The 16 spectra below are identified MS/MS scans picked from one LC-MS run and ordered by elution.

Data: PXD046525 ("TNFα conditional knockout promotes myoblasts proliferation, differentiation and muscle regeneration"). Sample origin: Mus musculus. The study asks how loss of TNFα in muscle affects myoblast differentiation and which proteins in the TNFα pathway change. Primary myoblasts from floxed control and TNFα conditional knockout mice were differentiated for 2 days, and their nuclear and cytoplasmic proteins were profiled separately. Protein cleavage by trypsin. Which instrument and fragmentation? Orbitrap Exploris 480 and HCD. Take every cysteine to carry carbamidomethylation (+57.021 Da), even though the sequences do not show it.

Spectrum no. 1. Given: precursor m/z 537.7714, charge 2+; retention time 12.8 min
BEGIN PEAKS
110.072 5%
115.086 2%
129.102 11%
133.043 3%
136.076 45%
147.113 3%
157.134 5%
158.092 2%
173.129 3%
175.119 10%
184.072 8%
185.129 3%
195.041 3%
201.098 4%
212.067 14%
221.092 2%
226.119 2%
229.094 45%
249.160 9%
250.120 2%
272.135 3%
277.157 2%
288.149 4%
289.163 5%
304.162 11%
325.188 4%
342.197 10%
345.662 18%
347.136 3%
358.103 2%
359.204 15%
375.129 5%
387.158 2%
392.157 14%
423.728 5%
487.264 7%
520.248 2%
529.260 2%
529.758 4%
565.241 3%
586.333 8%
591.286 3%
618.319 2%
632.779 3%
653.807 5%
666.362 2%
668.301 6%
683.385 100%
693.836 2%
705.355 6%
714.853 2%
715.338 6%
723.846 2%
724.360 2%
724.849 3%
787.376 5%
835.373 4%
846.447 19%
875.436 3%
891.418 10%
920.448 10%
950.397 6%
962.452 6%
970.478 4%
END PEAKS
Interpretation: NNYPVQPSR
Match confidence: 0.99
Bond coverage: 6 of 8
Marked peaks: y6 (683.385); immonium Y (136.076); b2 (229.094); y7 (846.447); y3 (359.204); b3 (392.157); b2-17 (212.067); y1 (175.119); y6(2+) (342.197); y5 (586.333); y4 (487.264); b3-17 (375.129); y7(2+) (423.728); a2 (201.098); PVQ internal (325.188); QP internal (226.119); y1-17 (158.092); y6-17 (666.362); prec-17(2+) (529.260)
Probably co-isolated: LAGESESNLR, 2+, precursor 538.27. Ions: b2 (185.129); y5 (618.319); y6 (705.355); y8 (891.418); y9 (962.452)

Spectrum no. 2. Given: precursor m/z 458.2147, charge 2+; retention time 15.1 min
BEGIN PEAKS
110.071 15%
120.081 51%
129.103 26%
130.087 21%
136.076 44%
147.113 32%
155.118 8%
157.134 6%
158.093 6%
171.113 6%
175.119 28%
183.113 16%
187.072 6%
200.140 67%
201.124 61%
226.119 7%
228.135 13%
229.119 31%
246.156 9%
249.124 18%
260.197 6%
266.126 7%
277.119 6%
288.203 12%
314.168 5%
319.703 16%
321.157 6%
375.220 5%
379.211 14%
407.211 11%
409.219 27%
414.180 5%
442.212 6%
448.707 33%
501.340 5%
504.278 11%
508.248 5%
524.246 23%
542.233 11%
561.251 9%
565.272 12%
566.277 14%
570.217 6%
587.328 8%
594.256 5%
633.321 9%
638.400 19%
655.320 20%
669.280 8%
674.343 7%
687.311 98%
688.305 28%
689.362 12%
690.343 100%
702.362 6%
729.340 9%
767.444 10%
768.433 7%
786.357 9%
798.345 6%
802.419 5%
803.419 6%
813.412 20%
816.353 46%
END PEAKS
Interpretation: VEYDAYR
Match confidence: 0.99
Bond coverage: 5 of 6
Marked peaks: y5 (687.311); a2 (201.124); y6 (816.353); immonium Y (136.076); b2 (229.119); y1 (175.119); y3 (409.219); y4 (524.246); y1-17 (158.093); y6-18 (798.345); y2-17 (321.157)
Probably co-isolated: FEHQLIK, 2+, precursor 457.76. Ions: y1 (147.113); y2 (260.197); b2 (277.119); b3 (414.180); y4 (501.340); b4 (542.233); y5 (638.400); b5 (655.320); y6 (767.444)

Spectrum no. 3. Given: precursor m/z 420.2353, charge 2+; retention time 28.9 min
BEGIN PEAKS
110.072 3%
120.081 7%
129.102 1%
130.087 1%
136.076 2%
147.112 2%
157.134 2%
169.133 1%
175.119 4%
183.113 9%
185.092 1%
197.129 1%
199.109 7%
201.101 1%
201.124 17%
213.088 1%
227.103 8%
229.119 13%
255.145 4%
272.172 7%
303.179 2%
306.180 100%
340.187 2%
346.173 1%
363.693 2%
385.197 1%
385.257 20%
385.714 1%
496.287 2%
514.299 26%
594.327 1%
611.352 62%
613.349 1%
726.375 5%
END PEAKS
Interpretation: LDPELPR
Match confidence: 0.99
Bond coverage: 6 of 6
Marked peaks: y5(2+) (306.180); y5 (611.352); y4 (514.299); y3 (385.257); a2 (201.124); b2 (229.119); PE internal (227.103); y2 (272.172); PE-28 internal (199.109); y6 (726.375); y1 (175.119); y2-17 (255.145); PEL internal (340.187); y4-18 (496.287); y6(2+) (363.693); y5-17 (594.327); DP-28 internal (185.092); DP internal (213.088)

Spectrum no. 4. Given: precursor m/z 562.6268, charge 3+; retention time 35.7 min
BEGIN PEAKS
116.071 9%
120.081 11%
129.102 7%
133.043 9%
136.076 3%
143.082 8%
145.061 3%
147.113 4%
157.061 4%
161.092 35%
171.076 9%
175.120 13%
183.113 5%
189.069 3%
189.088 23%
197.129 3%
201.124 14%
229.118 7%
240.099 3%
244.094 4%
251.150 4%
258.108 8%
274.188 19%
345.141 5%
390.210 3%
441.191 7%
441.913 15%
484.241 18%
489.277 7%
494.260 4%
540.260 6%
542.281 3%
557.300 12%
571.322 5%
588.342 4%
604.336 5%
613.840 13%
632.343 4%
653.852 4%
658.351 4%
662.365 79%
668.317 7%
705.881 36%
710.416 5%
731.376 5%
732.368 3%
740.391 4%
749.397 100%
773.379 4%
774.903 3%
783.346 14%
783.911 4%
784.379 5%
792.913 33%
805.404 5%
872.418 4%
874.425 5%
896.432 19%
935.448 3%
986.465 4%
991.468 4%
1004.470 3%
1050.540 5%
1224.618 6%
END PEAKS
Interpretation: TSSSPLSCRPLPEVR
Match confidence: 0.99
Bond coverage: 9 of 14
Marked peaks: y13(2+) (749.397); y11(2+) (662.365); y12(2+) (705.881); a2 (161.092); y14(2+) (792.913); b2 (189.088); y2 (274.188); LS internal (201.124); y10(2+) (613.840); y1 (175.120); y9(2+) (557.300); immonium C(cam) (133.043); b2-18 (171.076); b3-18 (258.108); EV internal (229.118); b4-18 (345.141); LS-18 internal (183.113); y6 (710.416); y11-17(2+) (653.852); y14-18(2+) (783.911); y13-18(2+) (740.391)

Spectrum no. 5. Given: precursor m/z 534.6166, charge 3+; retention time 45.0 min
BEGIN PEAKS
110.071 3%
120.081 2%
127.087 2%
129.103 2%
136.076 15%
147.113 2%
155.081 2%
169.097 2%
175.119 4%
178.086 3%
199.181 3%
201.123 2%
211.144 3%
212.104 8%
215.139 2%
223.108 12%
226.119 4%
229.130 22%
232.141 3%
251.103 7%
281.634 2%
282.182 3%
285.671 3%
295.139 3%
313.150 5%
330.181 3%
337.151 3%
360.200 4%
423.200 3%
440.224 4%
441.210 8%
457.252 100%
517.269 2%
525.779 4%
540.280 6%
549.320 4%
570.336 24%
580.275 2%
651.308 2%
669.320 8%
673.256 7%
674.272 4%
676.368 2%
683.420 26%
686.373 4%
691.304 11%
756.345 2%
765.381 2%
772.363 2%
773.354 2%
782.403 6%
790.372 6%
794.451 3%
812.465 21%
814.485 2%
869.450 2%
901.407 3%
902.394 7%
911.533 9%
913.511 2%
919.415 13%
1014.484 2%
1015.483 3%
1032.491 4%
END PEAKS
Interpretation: YSPNTQVEILPQGR
Match confidence: 0.99
Bond coverage: 9 of 13
Marked peaks: y4 (457.252); y6 (683.420); y5 (570.336); y4(2+) (229.130); y7 (812.465); immonium Y (136.076); b8 (919.415); a2 (223.108); b6 (691.304); y8 (911.533); PNTQ internal (441.210); PNTQVE internal (669.320); PN internal (212.104); b2 (251.103); b8-17 (902.394); b7 (790.372); PNTQV internal (540.280); PNT internal (313.150); y4-17 (440.224); y1 (175.119); b6-17 (674.272); y3 (360.200); PQ internal (226.119); b9 (1032.491); b9-17 (1015.483); b8-18 (901.407); y7-18 (794.451); PNT-18 internal (295.139); LP internal (211.144); y2 (232.141); y5(2+) (285.671); b7-18 (772.363); b7-17 (773.354); b9-18 (1014.484); y12(2+) (676.368)

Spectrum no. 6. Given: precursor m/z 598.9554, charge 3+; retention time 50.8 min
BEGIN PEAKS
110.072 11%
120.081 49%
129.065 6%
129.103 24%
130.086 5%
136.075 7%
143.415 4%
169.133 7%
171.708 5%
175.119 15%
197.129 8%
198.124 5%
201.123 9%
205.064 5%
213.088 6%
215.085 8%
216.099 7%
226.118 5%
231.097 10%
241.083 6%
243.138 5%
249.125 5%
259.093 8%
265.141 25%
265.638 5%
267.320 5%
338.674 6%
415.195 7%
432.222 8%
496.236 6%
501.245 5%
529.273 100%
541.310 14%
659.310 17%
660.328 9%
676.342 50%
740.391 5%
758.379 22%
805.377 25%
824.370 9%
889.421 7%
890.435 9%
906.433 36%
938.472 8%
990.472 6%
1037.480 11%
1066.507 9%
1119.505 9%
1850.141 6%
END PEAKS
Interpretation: TNKWEVMTEFPQER
Match confidence: 0.99
Bond coverage: 10 of 13
Marked peaks: y4 (529.273); y5 (676.342); immonium F (120.081); y7 (906.433); y6 (805.377); y4(2+) (265.141); b6 (758.379); b5 (659.310); y1 (175.119); y8 (1037.480); TE internal (231.097); b9 (1119.505); y3 (432.222); b2 (216.099); b7 (889.421); y3-17 (415.195); y5(2+) (338.674); b8 (990.472); TE-18 internal (213.088); b4(2+) (265.638); PQ internal (226.118); PQ-28 internal (198.124)

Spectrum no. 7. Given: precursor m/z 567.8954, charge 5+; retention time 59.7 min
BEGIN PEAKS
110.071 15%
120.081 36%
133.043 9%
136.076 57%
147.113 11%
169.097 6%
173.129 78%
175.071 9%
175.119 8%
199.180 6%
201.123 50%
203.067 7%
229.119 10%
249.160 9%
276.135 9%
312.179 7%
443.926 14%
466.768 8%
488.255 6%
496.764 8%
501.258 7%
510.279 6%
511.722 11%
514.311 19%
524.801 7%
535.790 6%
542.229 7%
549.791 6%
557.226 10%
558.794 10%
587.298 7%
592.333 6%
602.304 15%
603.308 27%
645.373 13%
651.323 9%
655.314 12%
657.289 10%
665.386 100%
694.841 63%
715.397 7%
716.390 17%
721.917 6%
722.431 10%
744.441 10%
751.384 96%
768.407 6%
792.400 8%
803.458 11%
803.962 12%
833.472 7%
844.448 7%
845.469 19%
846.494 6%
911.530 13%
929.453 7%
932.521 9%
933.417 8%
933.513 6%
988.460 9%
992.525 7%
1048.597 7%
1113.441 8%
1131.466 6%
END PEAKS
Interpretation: VETVHCSACSVYIPALHSSVQLHLK
Match confidence: 0.90
Bond coverage: 7 of 24
Marked peaks: y12(2+) (665.386); immonium Y (136.076); a2 (201.123); immonium H (110.071); y12(3+) (443.926); y8 (911.530); y14(2+) iso1 (803.962); y1 (147.113); y14(2+) (803.458); b10-18(2+) (557.226); b2 (229.119); immonium C(cam) (133.043); b10-18 (1113.441); y9 (1048.597); y9(2+) (524.801); b10 (1131.466)

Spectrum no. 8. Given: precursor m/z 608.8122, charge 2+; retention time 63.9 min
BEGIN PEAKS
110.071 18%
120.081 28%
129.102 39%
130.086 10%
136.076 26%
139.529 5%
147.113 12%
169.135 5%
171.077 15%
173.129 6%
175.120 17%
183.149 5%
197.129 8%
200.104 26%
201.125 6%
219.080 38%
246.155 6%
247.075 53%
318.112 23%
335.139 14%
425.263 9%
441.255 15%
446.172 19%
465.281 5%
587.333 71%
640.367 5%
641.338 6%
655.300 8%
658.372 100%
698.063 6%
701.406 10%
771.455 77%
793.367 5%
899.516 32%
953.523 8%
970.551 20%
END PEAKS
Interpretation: DMAQIAPMLAR
Match confidence: 0.99
Bond coverage: 7 of 10
Marked peaks: y6 (658.372); y7 (771.455); y5 (587.333); b2 (247.075); a2 (219.080); y8 (899.516); AQ internal (200.104); b3 (318.112); y9 (970.551); b4 (446.172); y1 (175.120); y9-17 (953.523); y6-17 (641.338); y2 (246.155)

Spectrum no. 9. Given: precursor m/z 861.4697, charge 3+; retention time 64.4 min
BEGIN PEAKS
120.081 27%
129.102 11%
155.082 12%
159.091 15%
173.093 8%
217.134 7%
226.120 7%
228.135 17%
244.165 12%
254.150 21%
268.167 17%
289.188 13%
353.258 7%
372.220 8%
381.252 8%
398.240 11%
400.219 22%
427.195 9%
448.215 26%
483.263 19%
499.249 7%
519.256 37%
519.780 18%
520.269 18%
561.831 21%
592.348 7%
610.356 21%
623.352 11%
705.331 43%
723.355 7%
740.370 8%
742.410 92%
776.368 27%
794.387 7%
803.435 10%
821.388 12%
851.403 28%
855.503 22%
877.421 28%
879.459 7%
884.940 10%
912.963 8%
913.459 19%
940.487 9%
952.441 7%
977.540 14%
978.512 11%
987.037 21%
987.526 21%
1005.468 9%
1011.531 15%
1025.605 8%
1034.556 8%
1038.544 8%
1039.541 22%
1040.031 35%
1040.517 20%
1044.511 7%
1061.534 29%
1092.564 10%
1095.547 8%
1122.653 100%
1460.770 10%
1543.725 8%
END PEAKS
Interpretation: ATVQPLPQAAGPSNQPGLLPSVSQPK
Match confidence: 0.90
Bond coverage: 11 of 25
Marked peaks: y11 (1122.653); y7 (742.410); y8 (855.503); b4 (400.219); b6 (610.356); y20(2+) (987.037); b3-18 (254.150); y11(2+) (561.831); PGL internal (268.167); b10 (977.540); y2 (244.165); b2-18 (155.082); y1-18 (129.102); y20-17(2+) (978.512); y16(2+) (803.435); b15 (1460.770); PSNQ internal (427.195); y3 (372.220); b11 (1034.556); y10 (1025.605); PGLL internal (381.252); b2 (173.093); PSVSQ internal (499.249); b6-18 (592.348); AGP internal (226.120)

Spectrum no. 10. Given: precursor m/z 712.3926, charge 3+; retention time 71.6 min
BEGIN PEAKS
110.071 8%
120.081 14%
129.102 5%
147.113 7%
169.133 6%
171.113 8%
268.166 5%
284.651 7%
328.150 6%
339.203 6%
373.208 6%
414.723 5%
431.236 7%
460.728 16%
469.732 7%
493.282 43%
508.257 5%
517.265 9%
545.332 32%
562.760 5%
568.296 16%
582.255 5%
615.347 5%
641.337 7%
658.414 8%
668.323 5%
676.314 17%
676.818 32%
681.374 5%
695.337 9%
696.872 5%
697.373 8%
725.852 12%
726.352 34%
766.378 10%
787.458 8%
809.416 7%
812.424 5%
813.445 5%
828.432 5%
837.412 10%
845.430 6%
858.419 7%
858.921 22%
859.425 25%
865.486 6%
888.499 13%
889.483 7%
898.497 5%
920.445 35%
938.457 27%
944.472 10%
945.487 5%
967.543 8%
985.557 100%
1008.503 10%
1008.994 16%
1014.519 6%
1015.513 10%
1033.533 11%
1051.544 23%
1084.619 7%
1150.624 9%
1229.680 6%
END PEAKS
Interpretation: APVAPSNEATIVPTEIPTSLK
Match confidence: 0.99
Bond coverage: 12 of 20
Marked peaks: y9 (985.557); y9(2+) (493.282); b10-18 (920.445); y5 (545.332); b10 (938.457); b11 (1051.544); y8 (888.499); b11-18 (1033.533); b9 (837.412); b8 (766.378); y7 (787.458); y9-18 (967.543); VA internal (171.113); y6 (658.414); y1 (147.113); a9 (809.416); y10 (1084.619); PTE internal (328.150); b4 (339.203); b3 (268.166); y1-18 (129.102)

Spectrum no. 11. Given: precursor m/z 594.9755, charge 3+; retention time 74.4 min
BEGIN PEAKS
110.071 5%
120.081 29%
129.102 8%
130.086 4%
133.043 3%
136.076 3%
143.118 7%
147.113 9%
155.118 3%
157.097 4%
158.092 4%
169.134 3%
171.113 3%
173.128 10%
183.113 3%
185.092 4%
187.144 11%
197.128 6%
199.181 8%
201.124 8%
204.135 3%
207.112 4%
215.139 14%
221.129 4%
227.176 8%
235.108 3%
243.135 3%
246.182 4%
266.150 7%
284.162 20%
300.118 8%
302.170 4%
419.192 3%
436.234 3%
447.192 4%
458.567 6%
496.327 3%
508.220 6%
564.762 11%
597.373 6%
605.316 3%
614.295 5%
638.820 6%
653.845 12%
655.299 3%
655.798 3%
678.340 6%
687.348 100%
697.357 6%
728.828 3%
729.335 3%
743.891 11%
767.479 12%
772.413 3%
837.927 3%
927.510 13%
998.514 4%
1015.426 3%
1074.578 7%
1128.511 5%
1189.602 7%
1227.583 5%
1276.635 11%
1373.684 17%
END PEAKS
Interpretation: ELFSPTNYHFLSSLK
Match confidence: 0.90
Bond coverage: 5 of 14
Marked peaks: immonium F (120.081); a2 (215.139); y11(2+) (653.845); y1 (147.113); y1-18 (129.102); y12(2+) (697.357); immonium H (110.071); y1-17 (130.086); immonium Y (136.076); y10(2+) (605.316); b2 (243.135)

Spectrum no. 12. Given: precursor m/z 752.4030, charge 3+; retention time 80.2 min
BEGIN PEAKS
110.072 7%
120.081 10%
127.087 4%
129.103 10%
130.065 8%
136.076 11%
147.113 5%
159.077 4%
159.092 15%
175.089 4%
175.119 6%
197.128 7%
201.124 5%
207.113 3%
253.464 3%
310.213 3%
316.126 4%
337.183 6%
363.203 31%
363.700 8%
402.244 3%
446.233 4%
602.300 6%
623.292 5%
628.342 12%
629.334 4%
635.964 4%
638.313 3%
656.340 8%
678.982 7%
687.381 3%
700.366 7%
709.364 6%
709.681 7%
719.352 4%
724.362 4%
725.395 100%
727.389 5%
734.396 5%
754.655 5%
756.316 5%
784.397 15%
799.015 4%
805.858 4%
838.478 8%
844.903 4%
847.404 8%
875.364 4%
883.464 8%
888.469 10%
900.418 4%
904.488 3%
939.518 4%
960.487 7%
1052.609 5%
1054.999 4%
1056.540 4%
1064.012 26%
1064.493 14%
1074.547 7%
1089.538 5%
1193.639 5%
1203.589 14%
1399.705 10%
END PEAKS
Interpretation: KDLTTELSWELTIPPEVQR
Match confidence: 0.99
Bond coverage: 9 of 18
Marked peaks: y6 (725.395); y6(2+) (363.203); immonium W (159.092); b10 (1203.589); y5 (628.342); b12-18 (1399.705); b8 (888.469); y7 (838.478); b9 (1074.547); b12(2+) (709.364); b10(2+) (602.300); y1 (175.119); LS internal (201.124); y9 (1052.609); b9-18 (1056.540); y8 (939.518); WE internal (316.126); y3 (402.244)

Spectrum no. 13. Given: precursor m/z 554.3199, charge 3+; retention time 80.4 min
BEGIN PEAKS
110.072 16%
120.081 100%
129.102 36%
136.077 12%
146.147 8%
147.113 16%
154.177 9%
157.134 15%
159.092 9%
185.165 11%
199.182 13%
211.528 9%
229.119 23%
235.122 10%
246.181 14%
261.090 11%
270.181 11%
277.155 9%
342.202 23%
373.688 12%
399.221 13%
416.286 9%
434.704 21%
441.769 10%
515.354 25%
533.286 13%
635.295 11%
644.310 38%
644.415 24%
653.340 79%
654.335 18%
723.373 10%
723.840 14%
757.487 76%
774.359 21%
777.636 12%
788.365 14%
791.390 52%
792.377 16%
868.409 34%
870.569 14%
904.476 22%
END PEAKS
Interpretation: KNICQFLLEVGIVK
Match confidence: 0.99
Bond coverage: 7 of 13
Marked peaks: immonium F (120.081); y7 (757.487); b6 (791.390); b5 (644.310); y1-18 (129.102); y5 (515.354); EV internal (229.119); LEV internal (342.202); b7 (904.476); b6-17 (774.359); y1 (147.113); y2 (246.181); y8 (870.569); LEVG internal (399.221); VGI internal (270.181); y4 (416.286)

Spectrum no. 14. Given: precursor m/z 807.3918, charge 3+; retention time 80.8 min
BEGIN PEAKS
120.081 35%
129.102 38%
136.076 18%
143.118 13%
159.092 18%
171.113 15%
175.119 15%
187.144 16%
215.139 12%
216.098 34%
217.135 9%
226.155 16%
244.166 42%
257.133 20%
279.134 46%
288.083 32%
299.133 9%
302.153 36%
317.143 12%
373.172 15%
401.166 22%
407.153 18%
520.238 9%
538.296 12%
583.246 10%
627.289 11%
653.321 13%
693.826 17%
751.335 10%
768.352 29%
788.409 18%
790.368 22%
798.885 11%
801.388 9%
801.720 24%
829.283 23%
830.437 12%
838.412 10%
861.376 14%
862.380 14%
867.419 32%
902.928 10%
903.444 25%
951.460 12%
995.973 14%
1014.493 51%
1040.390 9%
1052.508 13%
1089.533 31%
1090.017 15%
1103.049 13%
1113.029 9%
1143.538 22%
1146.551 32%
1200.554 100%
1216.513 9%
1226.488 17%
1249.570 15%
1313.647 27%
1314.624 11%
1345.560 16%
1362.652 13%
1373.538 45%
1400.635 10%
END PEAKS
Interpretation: SQTLDAEVDVLCSVLYSNHNR
Match confidence: 0.99
Bond coverage: 12 of 20
Marked peaks: b2 (216.098); y9 (1089.533); y7 (903.444); prec-17(3+) (801.720); y6 (790.368); immonium Y (136.076); y10 (1249.570); y1 (175.119); y17(2+) (995.973); y19(2+) (1103.049); y11 (1362.652); y18(2+) (1052.508); b3 (317.143); y5 (627.289); b13-18 (1400.635); y14(2+) (838.412); y15(2+) (902.928); prec-18(3+) (801.388); b3-18 (299.133)

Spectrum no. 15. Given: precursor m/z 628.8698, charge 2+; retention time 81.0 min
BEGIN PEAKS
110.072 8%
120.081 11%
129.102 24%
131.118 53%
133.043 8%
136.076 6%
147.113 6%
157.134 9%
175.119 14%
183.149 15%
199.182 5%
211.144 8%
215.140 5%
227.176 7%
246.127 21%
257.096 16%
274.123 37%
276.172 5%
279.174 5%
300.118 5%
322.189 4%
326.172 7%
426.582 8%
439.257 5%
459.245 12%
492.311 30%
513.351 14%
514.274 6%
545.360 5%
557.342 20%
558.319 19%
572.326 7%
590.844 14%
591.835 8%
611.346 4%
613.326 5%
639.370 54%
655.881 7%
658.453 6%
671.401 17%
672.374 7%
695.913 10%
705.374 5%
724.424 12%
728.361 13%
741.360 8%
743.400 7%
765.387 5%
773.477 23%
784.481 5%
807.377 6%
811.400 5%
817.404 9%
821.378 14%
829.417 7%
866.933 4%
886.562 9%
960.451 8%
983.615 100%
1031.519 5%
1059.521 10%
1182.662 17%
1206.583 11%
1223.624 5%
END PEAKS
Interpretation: LCPIDITLALK
Match confidence: 0.99
Bond coverage: 6 of 10
Marked peaks: y9 (983.615); b2 (274.123); y9(2+) (492.311); y1-18 (129.102); y7 (773.477); a2 (246.127); y8 (886.562); immonium C(cam) (133.043); PID internal (326.172); y10(2+) (572.326); y6 (658.453); y1 (147.113); PIDI internal (439.257)

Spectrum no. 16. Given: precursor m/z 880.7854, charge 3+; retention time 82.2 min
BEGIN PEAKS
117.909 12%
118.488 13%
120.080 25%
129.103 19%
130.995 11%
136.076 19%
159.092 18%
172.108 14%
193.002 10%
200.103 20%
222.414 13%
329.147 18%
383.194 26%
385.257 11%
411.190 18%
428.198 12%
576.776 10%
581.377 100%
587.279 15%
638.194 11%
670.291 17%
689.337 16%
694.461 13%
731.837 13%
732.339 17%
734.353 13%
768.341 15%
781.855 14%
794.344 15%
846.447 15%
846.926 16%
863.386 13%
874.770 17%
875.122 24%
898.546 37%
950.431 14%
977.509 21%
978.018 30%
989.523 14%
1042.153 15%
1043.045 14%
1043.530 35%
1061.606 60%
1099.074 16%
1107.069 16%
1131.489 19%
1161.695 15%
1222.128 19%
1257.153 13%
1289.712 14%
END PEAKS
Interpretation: QAEVQMYVCNKEVYGFLPVPLR
Match confidence: 0.99
Bond coverage: 12 of 21
Marked peaks: y5 (581.377); y9 (1061.606); y8 (898.546); y16(2+) iso1 (978.018); immonium F (120.080); prec-17(3+) (875.122); y16(2+) (977.509); b2 (200.103); immonium Y (136.076); b3 (329.147); b4-17 (411.190); b6-17 (670.291); prec-18(3+) (874.770); b12-18(2+) iso1 (732.339); y18(2+) (1107.069); y14(2+) (846.447); b13-17(2+) (781.855); y11 (1289.712); y17(2+) (1043.045); a2 (172.108); y6 (694.461); b14-17(2+) (863.386); b12-18(2+) (731.837); y3 (385.257)